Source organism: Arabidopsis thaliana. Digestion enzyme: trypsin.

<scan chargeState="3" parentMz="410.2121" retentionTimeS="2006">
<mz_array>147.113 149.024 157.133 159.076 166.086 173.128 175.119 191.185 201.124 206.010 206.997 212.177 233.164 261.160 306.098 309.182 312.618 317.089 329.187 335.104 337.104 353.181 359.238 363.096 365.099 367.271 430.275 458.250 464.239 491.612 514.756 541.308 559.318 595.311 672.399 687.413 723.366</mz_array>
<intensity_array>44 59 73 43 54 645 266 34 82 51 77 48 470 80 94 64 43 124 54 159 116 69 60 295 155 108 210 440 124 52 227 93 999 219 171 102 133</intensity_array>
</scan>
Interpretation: TVTGFQHPWR - almost certain
Modifications: none; Elemental formula: C57H81N17O14; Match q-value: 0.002; Protein's organism: Arabidopsis thaliana
Annotated peaks:
ion	m/z
y1	175.12
y3	458.25
y4	595.31
y5	723.37
y7 2+	464.24
y8 2+	514.76
b2	201.12
a2	173.13